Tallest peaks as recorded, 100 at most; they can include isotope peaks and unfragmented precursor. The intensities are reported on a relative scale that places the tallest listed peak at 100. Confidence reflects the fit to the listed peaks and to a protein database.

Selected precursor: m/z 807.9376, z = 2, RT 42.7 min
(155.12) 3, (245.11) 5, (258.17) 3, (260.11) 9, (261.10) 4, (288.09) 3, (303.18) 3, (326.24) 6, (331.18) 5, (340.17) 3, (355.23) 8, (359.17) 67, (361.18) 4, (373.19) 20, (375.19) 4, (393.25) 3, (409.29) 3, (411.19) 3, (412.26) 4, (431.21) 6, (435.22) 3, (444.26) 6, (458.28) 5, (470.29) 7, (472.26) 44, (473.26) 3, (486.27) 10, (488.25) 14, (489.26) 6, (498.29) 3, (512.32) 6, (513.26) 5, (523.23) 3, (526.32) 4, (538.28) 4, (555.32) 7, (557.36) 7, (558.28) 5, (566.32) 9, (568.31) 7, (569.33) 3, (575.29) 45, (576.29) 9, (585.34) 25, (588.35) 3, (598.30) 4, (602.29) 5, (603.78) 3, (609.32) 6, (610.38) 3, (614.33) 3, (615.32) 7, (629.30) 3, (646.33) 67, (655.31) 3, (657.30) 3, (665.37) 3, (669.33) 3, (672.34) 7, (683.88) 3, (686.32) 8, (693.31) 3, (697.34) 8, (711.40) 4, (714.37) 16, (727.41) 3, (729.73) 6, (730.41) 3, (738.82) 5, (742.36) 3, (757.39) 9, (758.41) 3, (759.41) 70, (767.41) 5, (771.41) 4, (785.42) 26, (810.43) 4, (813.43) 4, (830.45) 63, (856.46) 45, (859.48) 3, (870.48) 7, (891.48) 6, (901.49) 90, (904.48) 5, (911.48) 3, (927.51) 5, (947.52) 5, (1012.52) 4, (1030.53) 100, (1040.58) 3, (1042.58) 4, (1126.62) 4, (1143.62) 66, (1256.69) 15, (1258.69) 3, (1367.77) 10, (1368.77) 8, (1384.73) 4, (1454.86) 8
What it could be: {"VMQIIEAAIASNAQR": 0.99}
Modifications: none; Theoretical neutral mass: 1613.8559 Da; Bonds covered: 12 of 14; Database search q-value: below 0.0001; Protein match: Predicted dehydrogenase (SAMN05444388_101777, A0A1M5HB20); Protein positions: 327-341; Protein's organism: Flavobacterium johnsoniae
Fragment ions: 260.11 int. MQ; 303.18 y2; 331.18 a3; 359.17 b3; 373.19 int. MQI; 472.26 b4; 473.26 b4 iso1; 486.27 int. MQII; 488.25 y4; 568.31 b5-17; 575.29 y5; 576.29 y5 iso1; 585.34 b5; 629.30 y6-17; 646.33 y6; 683.88 y13-18^2; 697.34 b6-17; 758.41 y14^2; 759.41 y7; 767.41 b7-18; 785.42 b7; 813.43 y8-17; 830.45 y8; 856.46 b8; 901.49 y9; 1012.52 y10-18; 1030.53 y10; 1040.58 b10; 1143.62 y11; 1256.69 y12; 1384.73 y13

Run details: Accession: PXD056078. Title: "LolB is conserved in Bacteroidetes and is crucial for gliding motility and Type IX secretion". The sample under study is from Flavobacterium johnsoniae. The protease here was trypsin. Which instrument? timsTOF Pro.